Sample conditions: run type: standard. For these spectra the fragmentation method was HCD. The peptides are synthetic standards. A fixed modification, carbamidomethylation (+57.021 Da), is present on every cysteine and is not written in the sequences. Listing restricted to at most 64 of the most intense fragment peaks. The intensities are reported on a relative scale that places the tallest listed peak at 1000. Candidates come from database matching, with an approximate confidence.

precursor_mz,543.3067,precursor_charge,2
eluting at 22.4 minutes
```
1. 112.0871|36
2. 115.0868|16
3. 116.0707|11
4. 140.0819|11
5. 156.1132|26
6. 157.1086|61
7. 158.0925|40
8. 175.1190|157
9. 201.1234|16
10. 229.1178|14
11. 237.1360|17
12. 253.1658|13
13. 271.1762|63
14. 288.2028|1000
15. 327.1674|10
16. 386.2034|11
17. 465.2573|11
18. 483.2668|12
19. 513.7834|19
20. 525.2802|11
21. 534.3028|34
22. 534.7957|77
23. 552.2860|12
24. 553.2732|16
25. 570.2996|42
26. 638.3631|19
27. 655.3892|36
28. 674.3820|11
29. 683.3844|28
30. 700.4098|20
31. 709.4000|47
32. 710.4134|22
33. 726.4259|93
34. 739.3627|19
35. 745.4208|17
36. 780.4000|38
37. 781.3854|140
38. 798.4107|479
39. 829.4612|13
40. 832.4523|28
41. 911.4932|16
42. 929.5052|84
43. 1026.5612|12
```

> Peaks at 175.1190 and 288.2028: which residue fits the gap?
That is a gap of 113.0838, so it matches leucine or isoleucine (L/I) (residue mass 113.0841).

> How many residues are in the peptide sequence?
It has 10 residues.

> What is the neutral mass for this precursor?
The value is 1084.599 Da, the product of (m/z − 1.00728) and 2.

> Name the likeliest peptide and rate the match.
#1 RPSAASIDLR (very high, 99%)

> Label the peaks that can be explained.
| m/z | ion |
|---|---|
| 175.1190 | y1 |
| 288.2028 | y2 |
| 674.3820 | y6 |
| 745.4208 | y7 |
| 832.4523 | y8 |
| 929.5052 | y9 |
| 465.2573 | y9²⁺ |
| 483.2668 | b5 |
| 570.2996 | b6 |
| 683.3844 | b7 |
| 798.4107 | b8 |
| 911.4932 | b9 |
| 157.1086 | y1-H2O |
| 158.0925 | y1-NH3 |
| 271.1762 | y2-NH3 |
| 386.2034 | y3-NH3 |
| 237.1360 | b2-NH3 |
| 552.2860 | b6-H2O |
| 553.2732 | b6-NH3 |
| 780.4000 | b8-H2O |
| 781.3854 | b8-NH3 |
| 655.3892 | a7 |
| 534.3028 | p-H2O²⁺ |
| 534.7957 | p-NH3²⁺ |
| 201.1234 | internal SI |
| 229.1178 | internal ID |
| 327.1674 | internal PSAA |
| 112.0871 | Imm-R-NH3 |

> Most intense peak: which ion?
m/z 288.2028, ion y2, the last 2 residues (LR), charge 1+.